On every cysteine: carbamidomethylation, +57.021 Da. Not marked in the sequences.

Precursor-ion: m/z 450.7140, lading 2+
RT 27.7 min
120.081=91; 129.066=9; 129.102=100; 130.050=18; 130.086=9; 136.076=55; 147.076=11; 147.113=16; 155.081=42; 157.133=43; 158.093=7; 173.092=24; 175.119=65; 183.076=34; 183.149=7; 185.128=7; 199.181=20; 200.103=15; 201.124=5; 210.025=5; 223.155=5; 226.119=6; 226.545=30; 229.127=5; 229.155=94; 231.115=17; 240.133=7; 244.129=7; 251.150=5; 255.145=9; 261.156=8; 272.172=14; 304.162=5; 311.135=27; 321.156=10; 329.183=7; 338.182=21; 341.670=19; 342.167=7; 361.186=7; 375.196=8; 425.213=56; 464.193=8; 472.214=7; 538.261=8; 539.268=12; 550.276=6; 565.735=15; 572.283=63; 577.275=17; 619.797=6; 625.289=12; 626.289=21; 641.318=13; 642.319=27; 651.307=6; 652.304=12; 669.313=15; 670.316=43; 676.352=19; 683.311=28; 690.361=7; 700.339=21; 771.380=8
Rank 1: EAQFSYR
Assignment confidence: confident, 99%
PTMs: none; Chemical formula: C40H57N11O13; Precursor mass error: -0.3 ppm; Explained intensity: 41%; Protein: UDP-N-acetylenolpyruvoylglucosamine reductase (murB, H9UBK7); Residues: 180-186; Species: Fervidobacterium pennivorans; Peptide ends: one end was not made by the enzyme; Order not shown by the fragments: none
Peak assignments: {"imm(F)": 120.081, "y1+": 175.119, "y4+": 572.283, "y3+": 425.213, "imm(Y)": 136.076, "b2-H2O+": 183.076, "y5-NH3+": 683.311, "b3-H2O+": 311.135, "a2+": 173.092, "y5+": 700.339, "y2+": 338.182, "y5-H2O++": 341.670, "internal AQ": 200.103, "y2-NH3+": 321.156, "y6+": 771.380, "y1-NH3+": 158.093}

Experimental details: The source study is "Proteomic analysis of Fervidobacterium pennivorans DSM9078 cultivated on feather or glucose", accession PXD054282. Sample organism: Fervidobacterium pennivorans DSM 9078. The sample: strain: DSM 9078; genome: CP003260. Enzyme: trypsin. MS instrument: Orbitrap Exploris 480.